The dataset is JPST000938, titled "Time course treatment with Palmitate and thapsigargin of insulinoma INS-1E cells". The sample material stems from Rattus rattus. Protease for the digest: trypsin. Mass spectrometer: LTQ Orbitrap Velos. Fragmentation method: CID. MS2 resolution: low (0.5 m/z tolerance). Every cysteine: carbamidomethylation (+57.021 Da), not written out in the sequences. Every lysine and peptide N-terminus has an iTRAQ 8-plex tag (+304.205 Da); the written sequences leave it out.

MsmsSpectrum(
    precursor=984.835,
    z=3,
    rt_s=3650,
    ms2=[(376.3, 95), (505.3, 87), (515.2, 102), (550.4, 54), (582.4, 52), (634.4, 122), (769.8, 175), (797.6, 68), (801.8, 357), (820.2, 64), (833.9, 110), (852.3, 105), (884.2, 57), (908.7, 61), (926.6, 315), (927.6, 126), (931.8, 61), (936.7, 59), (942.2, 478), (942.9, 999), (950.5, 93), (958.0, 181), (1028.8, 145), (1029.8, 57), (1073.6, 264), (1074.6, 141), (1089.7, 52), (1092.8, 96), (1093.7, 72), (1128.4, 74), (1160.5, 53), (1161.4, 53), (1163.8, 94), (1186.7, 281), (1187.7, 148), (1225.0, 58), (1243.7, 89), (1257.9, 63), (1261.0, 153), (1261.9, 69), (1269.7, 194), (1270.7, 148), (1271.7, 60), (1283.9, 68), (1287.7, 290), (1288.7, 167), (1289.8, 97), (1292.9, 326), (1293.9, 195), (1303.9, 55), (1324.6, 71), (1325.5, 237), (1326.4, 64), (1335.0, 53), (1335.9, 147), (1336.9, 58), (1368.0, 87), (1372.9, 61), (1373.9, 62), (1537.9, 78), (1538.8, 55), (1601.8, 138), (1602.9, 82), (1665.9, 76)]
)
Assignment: AEEYEFLTPM(+15.99)EEAPKGM(+15.99)LAR
Confidence in the match: 99%
Alternatives: -
Elemental formula: C116[13C]14H206N30[15N]2O41S2 | Intensity explained: 42% | Backbone bonds with an ion: 11 of 19 | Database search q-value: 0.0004 | Precursor neutral mass: 2951.483 Da
Explained peaks:
b1: 376.3
b2: 505.3
y8²⁺: 582.4
b3: 634.4
b4: 797.6
y12²⁺: 833.9
y13²⁺: 884.2
b5: 926.6
b5+i: 927.6
b6: 1073.6
b6+i: 1074.6
y7: 1092.8
y7+i: 1093.7
y17²⁺: 1160.5
y8: 1163.8
b7: 1186.7
b7+i: 1187.7
y18²⁺: 1225.0
b8-H2O: 1269.7
b8-H2O+i: 1270.7
b8: 1287.7
b8+i: 1288.7
y9: 1292.9
y9+i: 1293.9
y12: 1665.9